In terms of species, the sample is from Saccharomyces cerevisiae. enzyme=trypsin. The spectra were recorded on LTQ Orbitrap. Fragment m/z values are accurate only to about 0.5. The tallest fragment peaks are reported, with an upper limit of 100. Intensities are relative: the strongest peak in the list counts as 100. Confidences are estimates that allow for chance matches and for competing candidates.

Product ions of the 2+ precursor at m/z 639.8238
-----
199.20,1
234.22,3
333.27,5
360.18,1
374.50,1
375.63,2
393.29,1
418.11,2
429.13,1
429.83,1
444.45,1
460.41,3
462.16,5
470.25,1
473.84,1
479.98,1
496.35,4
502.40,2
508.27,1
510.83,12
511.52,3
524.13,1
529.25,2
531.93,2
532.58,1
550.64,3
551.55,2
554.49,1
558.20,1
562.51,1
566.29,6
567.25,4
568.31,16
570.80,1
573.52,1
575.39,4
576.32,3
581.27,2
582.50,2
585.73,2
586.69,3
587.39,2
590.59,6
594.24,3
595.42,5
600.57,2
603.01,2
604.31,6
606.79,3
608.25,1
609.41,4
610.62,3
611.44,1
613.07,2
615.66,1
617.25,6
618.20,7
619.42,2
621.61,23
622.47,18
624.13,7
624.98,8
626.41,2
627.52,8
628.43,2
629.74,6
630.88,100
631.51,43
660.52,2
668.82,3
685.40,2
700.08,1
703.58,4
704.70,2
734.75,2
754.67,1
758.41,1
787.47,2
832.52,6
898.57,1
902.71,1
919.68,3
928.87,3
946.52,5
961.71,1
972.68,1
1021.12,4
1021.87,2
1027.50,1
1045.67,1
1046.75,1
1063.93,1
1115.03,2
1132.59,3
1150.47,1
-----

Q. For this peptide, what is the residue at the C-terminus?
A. K (lysine).

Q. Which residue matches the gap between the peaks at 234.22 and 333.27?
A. The step is 99.05; valine (V) has residue mass 99.07 and matches it.

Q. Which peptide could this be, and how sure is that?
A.
  EETSEKIEVSK (99%)

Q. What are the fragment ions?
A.
234.22 → y2
333.27 → y3
460.41 → y8^2
462.16 → y4
510.83 → y9^2
630.88 → parent-H2O^2
703.58 → y6
704.70 → y6 13C
832.52 → y7
919.68 → y8
946.52 → b8